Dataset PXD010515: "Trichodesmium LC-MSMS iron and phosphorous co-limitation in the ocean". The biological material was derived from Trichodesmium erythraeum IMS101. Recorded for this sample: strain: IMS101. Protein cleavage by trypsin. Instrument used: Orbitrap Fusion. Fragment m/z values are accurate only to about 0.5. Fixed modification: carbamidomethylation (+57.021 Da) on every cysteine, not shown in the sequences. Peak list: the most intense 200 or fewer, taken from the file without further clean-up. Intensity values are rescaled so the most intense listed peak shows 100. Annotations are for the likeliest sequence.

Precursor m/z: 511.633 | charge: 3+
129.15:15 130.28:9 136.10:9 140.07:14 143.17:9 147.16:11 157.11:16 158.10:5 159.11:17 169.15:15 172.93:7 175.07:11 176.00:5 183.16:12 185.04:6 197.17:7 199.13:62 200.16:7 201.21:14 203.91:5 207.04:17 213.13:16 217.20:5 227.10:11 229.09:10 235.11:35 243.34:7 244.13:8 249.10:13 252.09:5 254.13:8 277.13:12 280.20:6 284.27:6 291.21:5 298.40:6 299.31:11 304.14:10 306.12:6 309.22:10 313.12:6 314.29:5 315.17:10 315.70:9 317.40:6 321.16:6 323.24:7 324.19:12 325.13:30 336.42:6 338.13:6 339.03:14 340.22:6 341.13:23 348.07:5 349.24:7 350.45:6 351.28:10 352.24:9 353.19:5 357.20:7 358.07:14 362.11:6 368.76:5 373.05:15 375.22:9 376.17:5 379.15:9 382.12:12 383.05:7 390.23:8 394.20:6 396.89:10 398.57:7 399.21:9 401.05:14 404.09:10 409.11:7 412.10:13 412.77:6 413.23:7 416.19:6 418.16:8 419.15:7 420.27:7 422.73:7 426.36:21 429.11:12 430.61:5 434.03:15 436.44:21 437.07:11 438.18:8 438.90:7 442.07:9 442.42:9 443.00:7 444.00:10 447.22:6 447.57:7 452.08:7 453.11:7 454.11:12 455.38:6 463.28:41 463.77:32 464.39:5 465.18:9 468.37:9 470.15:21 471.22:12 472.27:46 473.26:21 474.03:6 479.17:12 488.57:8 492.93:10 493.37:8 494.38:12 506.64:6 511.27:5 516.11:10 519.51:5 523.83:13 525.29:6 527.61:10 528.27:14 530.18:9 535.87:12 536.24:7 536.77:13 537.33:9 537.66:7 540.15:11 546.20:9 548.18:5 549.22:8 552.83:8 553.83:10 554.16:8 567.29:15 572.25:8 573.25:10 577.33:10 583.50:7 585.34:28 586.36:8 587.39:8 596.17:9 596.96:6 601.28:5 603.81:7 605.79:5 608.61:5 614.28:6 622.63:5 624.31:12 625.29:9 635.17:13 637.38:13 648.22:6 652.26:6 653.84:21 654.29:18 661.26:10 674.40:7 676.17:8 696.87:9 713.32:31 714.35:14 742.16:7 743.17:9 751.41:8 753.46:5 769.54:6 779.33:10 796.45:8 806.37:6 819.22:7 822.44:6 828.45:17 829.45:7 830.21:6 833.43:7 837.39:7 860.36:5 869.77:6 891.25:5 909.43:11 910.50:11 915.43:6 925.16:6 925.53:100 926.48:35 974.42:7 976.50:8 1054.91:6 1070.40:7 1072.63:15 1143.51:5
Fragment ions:
y1 +R 175.07
y3 +SI 375.22
y4 +P 472.27
y5 +I 585.34
y6 +K 713.32
y7 +D 828.45
y8 +P 925.53
y8++ 463.28
y9 +F 1072.63
y9++ 536.77
y11++ +YA 653.84
b2 +LI 227.10
b3 +Y 390.23
y1-H2O 157.11
y5-H2O 567.29
a2 199.13
immonium Y 136.10
y5 isotope 586.36
y6 isotope 714.35
y7 isotope 829.45
y8 isotope 926.48
Sequence: LIYAFPDKIPSIR, almost certain
Mods: none
Explained intensity: 24%
Bonds covered: 10 of 12
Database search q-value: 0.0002
From protein: ABC transporter related (Tery_1362, Q116A0)
Protein positions: 241-253
Protein's organism: Trichodesmium erythraeum
Stretches of unproven order: S11-I12